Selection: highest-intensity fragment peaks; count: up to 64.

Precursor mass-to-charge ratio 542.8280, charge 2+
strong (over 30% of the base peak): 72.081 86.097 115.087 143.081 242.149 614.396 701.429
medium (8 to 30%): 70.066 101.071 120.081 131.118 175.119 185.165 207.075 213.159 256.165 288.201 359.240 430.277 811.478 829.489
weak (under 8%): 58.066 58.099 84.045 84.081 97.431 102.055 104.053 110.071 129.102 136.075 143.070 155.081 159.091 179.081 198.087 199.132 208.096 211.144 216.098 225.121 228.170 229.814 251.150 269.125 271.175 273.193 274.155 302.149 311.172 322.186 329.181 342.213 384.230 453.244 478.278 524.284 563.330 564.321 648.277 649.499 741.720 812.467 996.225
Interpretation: (carb)-VLQSALAAIR 90%
PTMs: carbamylation on the N-terminus
Theoretical neutral mass: 1083.6400 Da
Matched intensity: 77%
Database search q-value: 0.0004
From protein: Interleukin enhancer-binding factor 2 (ILF2, Q12905)
Precursor neutral mass: 1083.641 Da
Order not fixed by the main ion series: A5-L6
Interpreted peaks: V immonium (72.081); Q-NH3 immonium (84.045); L/I immonium (86.097); Q immonium (101.071); a1 (115.087); b1 (143.081); y1 (175.119); int. QS-H2O (198.087); int. QS (216.098); a2 (228.170); int. LQ (242.149); b2 (256.165); y2-NH3 (271.175); y2 (288.201); int. LQS-H2O (311.172); int. LQS (329.181); y3-NH3 (342.213); y3 (359.240); y4 (430.277); b4-H2O (453.244); b5-H2O (524.284); y6 (614.396); y7 (701.429); y8-H2O (811.478); y8-NH3 (812.467); y8 (829.489)

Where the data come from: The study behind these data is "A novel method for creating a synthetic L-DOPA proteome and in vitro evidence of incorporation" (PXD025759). Taxon: Homo sapiens. Experimental condition: strain: SH-SY5Y; material: cell lysate tryptic digest (pooled, untreated cells); treatment: none (unconverted control digest); dose: none. Proteolysis was carried out with trypsin. Spectra from Q Exactive.